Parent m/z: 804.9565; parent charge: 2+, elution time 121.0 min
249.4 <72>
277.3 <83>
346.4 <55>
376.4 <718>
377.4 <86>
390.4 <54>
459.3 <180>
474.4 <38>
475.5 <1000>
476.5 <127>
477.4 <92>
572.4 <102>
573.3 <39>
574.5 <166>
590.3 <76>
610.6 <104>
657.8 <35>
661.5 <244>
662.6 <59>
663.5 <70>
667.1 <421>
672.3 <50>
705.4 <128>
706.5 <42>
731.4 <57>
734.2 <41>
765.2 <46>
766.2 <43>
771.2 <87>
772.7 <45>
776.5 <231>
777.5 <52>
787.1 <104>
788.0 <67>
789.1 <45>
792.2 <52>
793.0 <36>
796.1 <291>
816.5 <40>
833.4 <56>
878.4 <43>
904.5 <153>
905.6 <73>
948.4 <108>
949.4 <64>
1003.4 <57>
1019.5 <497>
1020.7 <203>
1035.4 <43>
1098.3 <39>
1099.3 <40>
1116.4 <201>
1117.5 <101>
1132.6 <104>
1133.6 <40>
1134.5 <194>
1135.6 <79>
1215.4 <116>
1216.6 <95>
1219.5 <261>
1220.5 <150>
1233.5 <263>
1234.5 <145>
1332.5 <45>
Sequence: YIISLDQDSVVK[+229.1629]
Probability: 99%
Alternatives: nothing close
Elemental formula: C70[13C]4H122N15[15N]O23 | Calculated mass: 1607.8973 Da | Bond coverage: 10 of 11 | Protein match: Prostaglandin F2 receptor negative regulator (Ptgfrn, Q9WV91) | Protein positions: 604-615 | Observed mass: 1607.898 Da
Annotation: 475.5 [y2], 376.4 [y1], 1019.5 [y7], 667.1 [y10++], 796.1 [precursor-H2O++], 1233.5 [b11], 1219.5 [y9], 661.5 [y4], 776.5 [y5], 1020.7 [y7 isotope], 1116.4 [b10-H2O], 1134.5 [b10], 459.3 [b4-H2O], 574.5 [y3], 904.5 [y6], 1220.5 [y9 isotope], 1234.5 [b11 isotope], 705.4 [b6], 476.5 [y2 isotope], 948.4 [b8], 1132.6 [y8], 610.6 [y9++], 572.4 [b5-H2O], 377.4 [y1 isotope], 277.3 [b2], 1135.6 [b10 isotope], 590.3 [b5], 905.6 [y6 isotope], 949.4 [b8 isotope], 662.6 [y4 isotope], 833.4 [b7], 390.4 [b3], 777.5 [y5 isotope], 1035.4 [b9], 706.5 [b6 isotope], 1133.6 [y8 isotope], 816.5 [b7-NH3], 573.3 [b5-H2O isotope]

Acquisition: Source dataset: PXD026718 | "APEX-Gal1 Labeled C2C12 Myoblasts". Sample from Mus musculus. Experimental condition: strain: C2C12; material: myoblast cells; treatment: APEX-galectin-1 proximity labeling; extract: streptavidin enrichment of biotinylated proteins. Proteolysis: trypsin. The measurements used Orbitrap Fusion as the mass spectrometer and CID for fragmentation. MS2 resolution: low (0.5 m/z tolerance).